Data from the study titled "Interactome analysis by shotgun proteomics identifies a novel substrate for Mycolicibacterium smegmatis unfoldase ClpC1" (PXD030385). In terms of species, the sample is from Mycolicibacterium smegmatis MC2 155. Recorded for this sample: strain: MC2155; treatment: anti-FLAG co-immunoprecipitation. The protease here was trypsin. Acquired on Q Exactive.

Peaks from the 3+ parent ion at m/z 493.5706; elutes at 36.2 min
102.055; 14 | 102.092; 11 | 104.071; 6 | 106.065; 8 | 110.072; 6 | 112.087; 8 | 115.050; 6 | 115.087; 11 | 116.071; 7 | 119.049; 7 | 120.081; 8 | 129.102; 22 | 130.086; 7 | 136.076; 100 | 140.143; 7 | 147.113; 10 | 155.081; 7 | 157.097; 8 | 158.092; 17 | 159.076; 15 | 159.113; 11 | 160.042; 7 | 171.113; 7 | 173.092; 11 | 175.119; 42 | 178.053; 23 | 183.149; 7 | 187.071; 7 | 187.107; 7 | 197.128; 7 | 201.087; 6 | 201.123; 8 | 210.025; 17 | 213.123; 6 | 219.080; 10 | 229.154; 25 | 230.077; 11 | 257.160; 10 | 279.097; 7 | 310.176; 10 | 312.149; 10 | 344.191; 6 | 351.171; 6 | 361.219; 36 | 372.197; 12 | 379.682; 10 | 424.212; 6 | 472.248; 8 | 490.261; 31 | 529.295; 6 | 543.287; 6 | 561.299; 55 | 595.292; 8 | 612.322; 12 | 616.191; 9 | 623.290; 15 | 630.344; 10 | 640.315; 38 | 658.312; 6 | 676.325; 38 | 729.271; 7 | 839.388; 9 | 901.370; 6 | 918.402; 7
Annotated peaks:
ion	m/z
immonium E	102.055
immonium R-17	112.087
b2	115.050
immonium Y	136.076
GP internal	155.081
y1-17	158.092
GT internal	159.076
SV-28 internal	159.113
AE-28 internal	173.092
y1	175.119
DA internal	187.071
SV internal	187.107
AE internal	201.087
y2-17	257.160
YD internal	279.097
b7-17^2	312.149
y3-17	344.191
y3	361.219
b4	372.197
y4-18	472.248
y4	490.261
y5-18	543.287
y5	561.299
a7	612.322
b7-17	623.290
b7	640.315
y6-18	658.312
y6	676.325
y7	839.388
b9	918.402
Match: GGTRGPNYDAESVR
Confidence: 0.99
Mods: none | Chemical formula: C60H95N21O23 | Species: Mycolicibacterium smegmatis | Measured neutral mass: 1477.690 Da